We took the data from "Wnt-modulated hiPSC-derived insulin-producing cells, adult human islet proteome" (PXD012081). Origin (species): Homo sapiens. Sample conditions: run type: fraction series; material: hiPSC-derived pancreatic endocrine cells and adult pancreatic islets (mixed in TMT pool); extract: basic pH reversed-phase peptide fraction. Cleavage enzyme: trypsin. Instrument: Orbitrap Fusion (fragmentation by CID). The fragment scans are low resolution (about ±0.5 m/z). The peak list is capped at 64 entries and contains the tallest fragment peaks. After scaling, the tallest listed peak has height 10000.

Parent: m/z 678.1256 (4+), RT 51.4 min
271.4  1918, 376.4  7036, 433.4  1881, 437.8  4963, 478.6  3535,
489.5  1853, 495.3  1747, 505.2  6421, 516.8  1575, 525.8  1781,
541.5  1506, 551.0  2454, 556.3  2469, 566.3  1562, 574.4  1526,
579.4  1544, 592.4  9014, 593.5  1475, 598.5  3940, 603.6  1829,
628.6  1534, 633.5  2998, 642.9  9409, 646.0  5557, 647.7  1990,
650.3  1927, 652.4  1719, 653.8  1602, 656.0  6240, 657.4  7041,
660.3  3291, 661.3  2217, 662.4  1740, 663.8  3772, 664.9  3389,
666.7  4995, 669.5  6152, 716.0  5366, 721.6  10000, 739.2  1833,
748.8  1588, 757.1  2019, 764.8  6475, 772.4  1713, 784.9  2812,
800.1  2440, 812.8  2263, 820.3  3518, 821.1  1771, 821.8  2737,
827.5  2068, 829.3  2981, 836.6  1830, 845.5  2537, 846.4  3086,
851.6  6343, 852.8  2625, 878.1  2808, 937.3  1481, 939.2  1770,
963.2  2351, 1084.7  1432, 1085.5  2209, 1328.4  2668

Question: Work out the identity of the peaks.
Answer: 541.5 = y_4, 271.4 = y_4^2, 656.0 = y_9^2, 437.8 = y_9^3, 757.1 = y_11^2, 505.2 = y_11^3, 821.8 = y_12^2, 878.1 = y_13^2, 628.6 = y_14^3, 666.7 = y_15^3, 784.9 = y_18^3, 495.3 = b_2, 566.3 = b_3, 827.5 = b_5, 478.6 = b_6^2, 642.9 = b_9^2, 1085.5 = b_15^2

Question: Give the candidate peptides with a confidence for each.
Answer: [TMT6plex]-QHAFNQLESDK[TMT6plex]LSPDRPIR
Confidence: very high